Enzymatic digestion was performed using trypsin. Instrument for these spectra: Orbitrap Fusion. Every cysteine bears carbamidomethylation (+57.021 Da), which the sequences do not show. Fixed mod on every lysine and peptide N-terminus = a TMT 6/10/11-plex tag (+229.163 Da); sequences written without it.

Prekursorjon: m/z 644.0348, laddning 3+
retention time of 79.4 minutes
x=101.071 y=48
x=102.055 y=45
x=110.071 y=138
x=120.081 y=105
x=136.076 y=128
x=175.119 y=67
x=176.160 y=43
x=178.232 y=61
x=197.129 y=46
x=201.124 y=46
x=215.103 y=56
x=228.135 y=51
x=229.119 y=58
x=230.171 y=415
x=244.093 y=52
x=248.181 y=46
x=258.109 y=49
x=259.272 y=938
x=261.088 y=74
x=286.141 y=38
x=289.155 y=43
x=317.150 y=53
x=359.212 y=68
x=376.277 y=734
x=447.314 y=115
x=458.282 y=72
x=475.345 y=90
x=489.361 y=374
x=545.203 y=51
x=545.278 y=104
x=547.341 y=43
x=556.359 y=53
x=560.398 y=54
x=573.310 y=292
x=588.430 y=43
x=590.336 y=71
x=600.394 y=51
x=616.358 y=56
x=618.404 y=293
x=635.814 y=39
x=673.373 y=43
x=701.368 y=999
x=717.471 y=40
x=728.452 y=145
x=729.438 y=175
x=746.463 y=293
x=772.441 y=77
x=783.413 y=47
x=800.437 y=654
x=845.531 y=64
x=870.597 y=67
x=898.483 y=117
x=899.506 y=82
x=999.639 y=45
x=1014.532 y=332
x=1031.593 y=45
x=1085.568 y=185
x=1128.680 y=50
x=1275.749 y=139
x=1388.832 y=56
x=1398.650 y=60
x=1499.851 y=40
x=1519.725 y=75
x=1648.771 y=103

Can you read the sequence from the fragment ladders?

The 3+ precursor at m/z 644.0348 corresponds to a neutral mass of 1929.083 Da.

The y series is read from the C-terminus and starts from water plus a proton (19.018):
y1 376.277: +357.259 = K(+229.16)
y2 489.361: +113.084 = L/I
y3 618.404: +129.043 = E
y4 746.463: +128.059 = Q
y5 845.531: +99.068 = V
y 1031.593: +186.062 = perhaps W, or A + D, or E + G (order unknown)
Last y -> MH+ (whole peptide): 898.50 = an unassigned stretch

Stepping through the b ions from the N-terminus, beginning from a proton (1.007):
b1 359.212: +358.205 = E with the terminal +229.16
b2 458.282: +99.070 = V
b3 573.310: +115.028 = D
b4 701.368: +128.058 = Q
b5 800.437: +99.069 = V
b6 899.506: +99.069 = V
b7 1014.532: +115.026 = D
b8 1085.568: +71.036 = A

With a calculated mass of 1929.082 Da, EVDQVVDAVQEIK is the matched peptide. Note that the steps do not separate L from I.

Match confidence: almost certain
Explained peaks: 101.071: imm. Q, 102.055: imm. E, 215.103: internal-VD, 228.135: internal-QV, 230.171: whole tag, 244.093: internal-DQ, 258.109: internal-QE, 286.141: internal-VDA, 359.212: b_1, 376.277: y_1, 458.282: b_2, 489.361: y_2, 573.310: b_3, 600.394: y_3-H2O, 618.404: y_3, 673.373: a_4, 701.368: b_4, 728.452: y_4-H2O, 729.438: y_4-NH3, 746.463: y_4, 772.441: a_5, 783.413: b_5-NH3, 800.437: b_5, 845.531: y_5, 899.506: b_6, 1014.532: b_7, 1031.593: y_7, 1085.568: b_8